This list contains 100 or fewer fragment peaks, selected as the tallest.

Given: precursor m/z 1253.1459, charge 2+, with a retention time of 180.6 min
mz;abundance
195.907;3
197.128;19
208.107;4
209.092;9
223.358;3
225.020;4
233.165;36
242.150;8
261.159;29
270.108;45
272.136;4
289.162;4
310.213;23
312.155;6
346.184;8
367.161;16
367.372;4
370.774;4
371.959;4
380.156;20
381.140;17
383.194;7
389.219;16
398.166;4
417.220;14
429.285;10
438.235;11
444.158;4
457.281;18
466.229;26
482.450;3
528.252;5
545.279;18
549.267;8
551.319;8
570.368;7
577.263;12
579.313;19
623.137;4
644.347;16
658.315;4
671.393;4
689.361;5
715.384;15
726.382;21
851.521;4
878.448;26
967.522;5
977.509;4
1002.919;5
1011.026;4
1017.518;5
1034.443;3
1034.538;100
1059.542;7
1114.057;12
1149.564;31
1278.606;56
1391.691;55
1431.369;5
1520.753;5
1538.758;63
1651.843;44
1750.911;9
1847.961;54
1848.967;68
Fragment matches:
- y2 +NR, 289.16
- y3 +G, 346.18
- y4 +A, 417.22
- y5 +Q, 545.28
- y6 +V, 644.35
- y7 +A, 715.38
- y8 +Y, 878.45
- y9 +V, 977.51
- y10 +G, 1034.54
- y11 +D, 1149.56
- y12 +E, 1278.61
- y13 +I, 1391.69
- y14 +F, 1538.76
- y15 +L, 1651.84
- y16 +V, 1750.91
- y17 +P, 1847.96
- b2 +FL, 261.16
- b3 +Q, 389.22
- b6 +PGD, 658.32
- b9 +PVL, 967.52
- y2-17, 272.14
- y5-17, 528.25
- y10-17, 1017.52
- y14-18, 1520.75
- y21-18^2+, 1114.06
- a2, 233.17
- PV internal, 197.13
- LQ internal, 242.15
- PGD internal, 270.11
- PVL internal, 310.21
- DPV internal, 312.16
- PGDP internal, 367.16
- QPGD internal, 398.17
- PVLF internal, 457.28
- PGDPV internal, 466.23
- PVLFI internal, 570.37
- PGDPVL internal, 579.31
- y17 M+1, 1848.97
Putative peptide: FLQPGDPVLFIEDGVYAVQAGNR - 99%
Chemical formula: C115H173N29O34 | Mass error: +2.9 ppm | Explained intensity: 82% | Backbone bonds with an ion: 18 of 22 | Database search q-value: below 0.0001 | Protein match: DsrH protein (dsrH, Q8KE35) | Position in protein: 21-43 | Species: Chlorobaculum tepidum | Neutral mass: 2504.277 Da | Order taken from the database: F1-L2, P4-D6, N22-R23

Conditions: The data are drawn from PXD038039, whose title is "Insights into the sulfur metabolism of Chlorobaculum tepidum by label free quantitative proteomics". The sample is from Chlorobaculum tepidum TLS. Label-free proteomics of the green sulfur bacterium Chlorobaculum tepidum at different metabolic states: sulfur production (10 h), start (20 h) and end (40 h) of sulfur consumption after incubation. Whole cell lysates and purified extracellular sulfur globules were analysed. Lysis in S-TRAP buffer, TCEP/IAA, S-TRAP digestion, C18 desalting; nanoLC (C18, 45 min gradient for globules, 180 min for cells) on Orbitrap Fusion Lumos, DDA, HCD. Sample conditions: material: whole cell lysate; time: 40 hours post incubation. Digestion protease: trypsin. Fragmented by HCD.